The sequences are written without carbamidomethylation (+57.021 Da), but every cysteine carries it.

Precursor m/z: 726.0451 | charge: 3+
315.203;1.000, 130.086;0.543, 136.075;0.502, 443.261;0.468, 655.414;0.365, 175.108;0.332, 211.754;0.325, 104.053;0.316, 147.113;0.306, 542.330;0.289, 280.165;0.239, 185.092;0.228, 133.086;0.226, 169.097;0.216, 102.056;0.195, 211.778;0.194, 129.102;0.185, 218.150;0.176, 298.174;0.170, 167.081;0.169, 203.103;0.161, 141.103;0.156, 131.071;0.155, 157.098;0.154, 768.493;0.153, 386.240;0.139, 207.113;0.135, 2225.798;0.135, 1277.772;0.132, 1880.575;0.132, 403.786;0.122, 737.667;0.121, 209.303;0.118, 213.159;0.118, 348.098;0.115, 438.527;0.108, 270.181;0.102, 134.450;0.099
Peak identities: 102.056: Imm-E, 104.053: Imm-M, 129.102: y1-H2O, 130.086: y1-NH3, 136.075: Imm-Y, 141.103: internal AP-CO, 147.113: y1, 157.098: internal VG, 169.097: internal AP, 175.108: a2, 185.092: b2-H2O, 203.103: b2, 213.159: internal LV, 218.150: y2, 270.181: internal LVG, 298.174: y3-NH3, 315.203: y3, 386.240: y4, 443.261: y5, 542.330: y6, 655.414: y7, 768.493: y8
Possible identities:
1) TTPSIIAYMEDGEILVGAPAK, fairly high
PTMs: none; Precursor mass error: +0.1 ppm; Cleavages seen: 9 of 20; Source protein: Chaperone protein DnaK (dnaK, Q0K757); Protein positions: 35-55; Neutral mass: 2175.113 Da; Order not fixed by the main ion series: P3-E13

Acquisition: In terms of species, the sample is from Cupriavidus necator H16. The sample: strain: Re2058/pCB113 (derived from H16); material: promoter pull-down eluate from crude protein extract; medium: mineral salts medium with canola oil and urea; treatment: promoter DNA pull-down. Enzymatic digestion was performed using trypsin. MS used: Q Exactive HF. Fragment m/z values are singly charged equivalents where a charge could be assigned, and as recorded otherwise.